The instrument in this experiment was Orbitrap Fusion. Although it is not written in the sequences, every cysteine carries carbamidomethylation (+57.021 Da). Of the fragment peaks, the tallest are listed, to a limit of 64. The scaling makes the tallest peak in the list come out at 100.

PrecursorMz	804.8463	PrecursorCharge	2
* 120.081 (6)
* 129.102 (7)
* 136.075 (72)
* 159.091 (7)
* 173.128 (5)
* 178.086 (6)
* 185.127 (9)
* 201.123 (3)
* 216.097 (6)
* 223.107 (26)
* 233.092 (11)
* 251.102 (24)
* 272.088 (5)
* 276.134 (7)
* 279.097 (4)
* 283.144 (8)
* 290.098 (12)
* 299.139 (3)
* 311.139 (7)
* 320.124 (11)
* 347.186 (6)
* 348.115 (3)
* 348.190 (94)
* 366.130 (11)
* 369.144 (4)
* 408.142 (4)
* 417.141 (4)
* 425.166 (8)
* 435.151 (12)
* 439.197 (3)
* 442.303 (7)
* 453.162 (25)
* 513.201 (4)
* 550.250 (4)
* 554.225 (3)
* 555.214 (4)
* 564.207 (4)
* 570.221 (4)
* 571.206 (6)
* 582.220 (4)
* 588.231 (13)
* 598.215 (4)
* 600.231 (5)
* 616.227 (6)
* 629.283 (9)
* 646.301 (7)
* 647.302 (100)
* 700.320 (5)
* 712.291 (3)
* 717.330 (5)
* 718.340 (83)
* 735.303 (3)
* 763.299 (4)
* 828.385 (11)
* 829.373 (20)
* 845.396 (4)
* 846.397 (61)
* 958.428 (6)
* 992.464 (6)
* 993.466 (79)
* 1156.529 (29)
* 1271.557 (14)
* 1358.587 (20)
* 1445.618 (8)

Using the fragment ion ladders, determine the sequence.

From precursor m/z 804.8463 and charge 2+, the neutral mass comes to 1607.678 Da.

y ions: C-terminus first, starting mass water plus a proton (19.018):
y1 185.127: +166.109 = R(+10.01)
y2 348.190: +163.063 = Y
y4 550.250: +202.060 = possibly A + M, or D + S
y5 647.302: +97.052 = P
y6 718.340: +71.038 = A
y7 846.397: +128.057 = Q
y8 993.466: +147.069 = F
y9 1156.529: +163.063 = Y
y10 1271.557: +115.028 = D
y11 1358.587: +87.030 = S
y12 1445.618: +87.031 = S
MH+ minus the last y ion: 163.07 = Y

b ions: N-terminus first, starting mass one proton (1.007):
b2 251.102: +250.095 = possibly S + Y
b4 453.162: +202.060 = possibly A + M, or D + S
b5 616.227: +163.065 = Y
b6 763.299: +147.072 = F

Combined: YSSDYFQAP<202.060>YR[Label:13C(6)15N(4)]. These steps give only the mass of each gap.

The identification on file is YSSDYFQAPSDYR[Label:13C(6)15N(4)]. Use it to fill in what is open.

202.060 Da is SD, whose residues add up to 202.059.
The peptide's calculated mass is 1607.677 Da.

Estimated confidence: very high, 99%
Annotation: 185.127 y1+, 348.190 y2+, 550.250 y4+, 647.302 y5+, 718.340 y6+, 846.397 y7+, 993.466 y8+, 1156.529 y9+, 1271.557 y10+, 1358.587 y11+, 1445.618 y12+, 251.102 b2+, 453.162 b4+, 616.227 b5+, 763.299 b6+, 828.385 y7-H2O+, 829.373 y7-NH3+, 233.092 b2-H2O+, 320.124 b3-H2O+, 435.151 b4-H2O+, 598.215 b5-H2O+, 223.107 a2+, 425.166 a4+, 588.231 a5+, 735.303 a6+, 272.088 int(SSD-H2O), 276.134 int(FQ), 279.097 int(DY), 283.144 int(YF-CO), 290.098 int(SSD), 311.139 int(YF), 348.115 int(SDY-H2O), 366.130 int(SDY), 439.197 int(YFQ), 513.201 int(SDYF), 554.225 int(DYFQ), 120.081 imm. F, 136.075 imm. Y